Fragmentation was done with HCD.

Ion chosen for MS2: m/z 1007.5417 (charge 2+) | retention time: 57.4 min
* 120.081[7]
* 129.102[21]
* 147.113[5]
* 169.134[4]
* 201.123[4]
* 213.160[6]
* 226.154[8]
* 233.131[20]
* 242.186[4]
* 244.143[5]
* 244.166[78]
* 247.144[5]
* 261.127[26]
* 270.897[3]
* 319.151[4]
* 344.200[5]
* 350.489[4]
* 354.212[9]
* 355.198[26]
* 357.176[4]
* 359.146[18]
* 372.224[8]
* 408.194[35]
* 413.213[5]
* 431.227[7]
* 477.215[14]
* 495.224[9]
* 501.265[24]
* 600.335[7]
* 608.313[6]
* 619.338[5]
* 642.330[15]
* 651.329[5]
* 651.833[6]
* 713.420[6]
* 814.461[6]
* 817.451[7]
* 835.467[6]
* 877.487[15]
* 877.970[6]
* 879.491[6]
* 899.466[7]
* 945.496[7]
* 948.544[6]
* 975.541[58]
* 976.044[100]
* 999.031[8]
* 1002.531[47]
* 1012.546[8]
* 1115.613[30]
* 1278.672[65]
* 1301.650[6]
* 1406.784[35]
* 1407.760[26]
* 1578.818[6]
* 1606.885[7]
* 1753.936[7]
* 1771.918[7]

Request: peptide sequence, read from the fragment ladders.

From precursor m/z 1007.5417 and charge 2+, the neutral mass comes to 2013.069 Da.

y-ion ladder, read starting at the C-terminus, from H2O plus a proton (19.018):
y1 147.113: +128.095 = K
y2 244.166: +97.053 = P
y3 372.224: +128.058 = Q
y4 501.265: +129.041 = E
y5 600.335: +99.070 = V
y6 713.420: +113.085 = L/I
y7 814.461: +101.041 = T
y8 945.496: +131.035 = M
y9 1002.531: +57.035 = G
y10 1115.613: +113.082 = L/I
y11 1278.672: +163.059 = Y
y12 1406.784: +128.112 = K
y14 1606.885: +200.101 = a gap (could be L/I + S, or T + V, in either order)
y15 1753.936: +147.051 = F
Subtracting the last y ion from MH+: 260.14 = a gap (could be F + L/I, in either order)

Take a proton (1.007) as the start and read the b series from the N-terminus:
b2 261.127: +260.120 = a gap (could be L/I + M(+15.99), or P + Y, in either order)
b3 408.194: +147.067 = F
b4 495.224: +87.030 = S
b5 608.313: +113.089 = L/I
b7 899.466: +291.153 = a gap (could be K + Y, in either order)
b8 1012.546: +113.080 = L/I
b? 1301.650: +289.104 = a gap of unknown composition

Result: <gap 260.120>FSLKYLGMTLVEQPK, incomplete where a mass is shown. L = Leu or Ile.

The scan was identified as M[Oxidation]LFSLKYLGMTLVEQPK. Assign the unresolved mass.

- M[Oxidation]L: calculated 260.119, observed 260.120
Its calculated mass is 2013.068 Da, and the precursor gives 2013.069.

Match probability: 99%
Peak labels:
147.113  y1
244.166  y2
372.224  y3
501.265  y4
600.335  y5
713.420  y6
814.461  y7
945.496  y8
1002.531  y9
1115.613  y10
1278.672  y11
1406.784  y12
1606.885  y14
1753.936  y15
877.487  y15^2+
261.127  b2
408.194  b3
495.224  b4
608.313  b5
899.466  b7
1012.546  b8
1301.650  b11
651.329  b11^2+
129.102  y1-H2O
226.154  y2-H2O
354.212  y3-H2O
355.198  y3-NH3
431.227  b4-CH4SO
477.215  b4-H2O
835.467  b7-CH4SO
642.330  b11-H2O^2+
233.131  a2
975.541  precursor-CH4SO^2+
999.031  precursor-NH3^2+
201.123  int. SL
213.160  int. LV
242.186  int. LK
357.176  int. VEQ
120.081  immonium F
651.833  b11^2+ isotope
976.044  precursor-CH4SO^2+ isotope